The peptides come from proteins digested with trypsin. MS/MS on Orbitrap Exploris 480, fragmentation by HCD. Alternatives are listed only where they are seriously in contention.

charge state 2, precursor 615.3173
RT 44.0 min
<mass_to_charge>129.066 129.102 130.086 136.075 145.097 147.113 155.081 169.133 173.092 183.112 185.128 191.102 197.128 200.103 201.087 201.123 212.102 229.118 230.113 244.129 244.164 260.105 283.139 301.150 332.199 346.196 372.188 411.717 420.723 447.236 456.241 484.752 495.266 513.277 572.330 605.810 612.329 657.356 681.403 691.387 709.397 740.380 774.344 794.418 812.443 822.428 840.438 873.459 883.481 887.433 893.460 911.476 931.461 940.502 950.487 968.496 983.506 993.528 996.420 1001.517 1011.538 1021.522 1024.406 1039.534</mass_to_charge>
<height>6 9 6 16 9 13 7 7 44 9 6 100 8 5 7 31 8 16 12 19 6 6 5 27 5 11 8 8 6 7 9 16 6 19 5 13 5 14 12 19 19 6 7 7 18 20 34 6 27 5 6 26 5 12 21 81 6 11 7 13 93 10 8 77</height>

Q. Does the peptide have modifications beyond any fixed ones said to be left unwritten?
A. The answer is no.

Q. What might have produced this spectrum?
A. EVQRPVMAGATA 99%

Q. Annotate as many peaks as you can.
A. 191.10 -> y2; 1011.54 -> a10; 968.50 -> b9; 1039.53 -> b10; 173.09 -> y2-H2O; 840.44 -> b7; 201.12 -> a2; 883.48 -> a8; 301.15 -> y4-H2O; 911.48 -> b8; 950.49 -> b9-H2O; 822.43 -> b7-H2O; 691.39 -> b6-H2O; 513.28 -> b4; 709.40 -> b6; 244.13 -> y3-H2O; 812.44 -> a7; 229.12 -> b2; 484.75 -> b9^2; 1001.52 -> y10; 940.50 -> a9; 230.11 -> internal GAT; 681.40 -> a6; 346.20 -> b6-H2O^2; 1021.52 -> b10-H2O; 456.24 -> b8^2; 411.72 -> b7-H2O^2; 212.10 -> internal GAT-H2O; 372.19 -> y5-H2O; 197.13 -> internal PV; 447.24 -> b8-H2O^2; 169.13 -> internal PV-CO; 260.11 -> internal MAG; 893.46 -> b8-H2O; 129.07 -> internal AG; 873.46 -> y9; 495.27 -> b4-H2O; 420.72 -> b7^2; 983.51 -> y10-H2O; 200.10 -> internal AGA

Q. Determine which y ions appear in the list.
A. y2, y9 and y10.